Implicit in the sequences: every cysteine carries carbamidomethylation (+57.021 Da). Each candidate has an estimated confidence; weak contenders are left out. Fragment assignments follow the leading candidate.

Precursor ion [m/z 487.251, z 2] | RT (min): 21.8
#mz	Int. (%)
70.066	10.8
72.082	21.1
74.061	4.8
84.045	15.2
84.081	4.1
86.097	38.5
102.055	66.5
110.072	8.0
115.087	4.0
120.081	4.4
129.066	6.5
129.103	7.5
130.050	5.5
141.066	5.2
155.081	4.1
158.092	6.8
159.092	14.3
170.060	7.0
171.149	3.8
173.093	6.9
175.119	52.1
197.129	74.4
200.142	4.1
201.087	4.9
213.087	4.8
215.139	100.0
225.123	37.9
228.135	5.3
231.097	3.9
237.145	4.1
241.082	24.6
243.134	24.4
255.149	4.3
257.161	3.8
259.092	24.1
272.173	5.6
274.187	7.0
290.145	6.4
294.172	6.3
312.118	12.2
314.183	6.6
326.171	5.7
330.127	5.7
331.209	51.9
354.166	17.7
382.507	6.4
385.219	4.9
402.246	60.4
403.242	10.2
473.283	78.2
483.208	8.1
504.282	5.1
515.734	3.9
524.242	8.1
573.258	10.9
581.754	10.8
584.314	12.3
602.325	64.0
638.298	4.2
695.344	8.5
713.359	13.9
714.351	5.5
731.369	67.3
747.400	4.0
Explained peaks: [(175.119, "y1+ +R"), (274.187, "y2+ +V"), (331.209, "y3+ +G"), (402.246, "y4+ +A"), (473.283, "y5+ +A"), (237.145, "y5++"), (602.325, "y6+ +E"), (731.369, "y7+ +E"), (243.134, "b2+ +EL"), (158.092, "y1-NH3+"), (257.161, "y2-NH3+"), (314.183, "y3-NH3+"), (385.219, "y4-NH3+"), (584.314, "y6-H2O+"), (713.359, "y7-H2O+"), (225.123, "b2-H2O+"), (354.166, "b3-H2O+"), (483.208, "b4-H2O+"), (102.055, "a1+"), (215.139, "a2+"), (129.066, "int(AG)"), (173.093, "int(EA-CO)"), (201.087, "int(EA)"), (228.135, "int(AGV)"), (231.097, "int(EE-CO)"), (241.082, "int(EE-H2O)"), (259.092, "int(EE)"), (312.118, "int(EEA-H2O)"), (330.127, "int(EEA)"), (72.082, "imm(V)"), (84.045, "imm(E-H2O)"), (86.097, "imm(L/I)")]
Proposed peptides:
- ELEEAAGVR | 99%
Calculated monoisotopic mass: 972.4876 Da; Matched intensity: 76%; Protein: Trk system potassium uptake protein trkA (K(+)-uptake protein trkA) (FRAAL2085, Q0RP01); Protein's organism: Frankia alni

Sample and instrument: Sampled organism(s): Frankia alni ACN14a. The digest was prepared with trypsin. Acquisition was done on Q Exactive.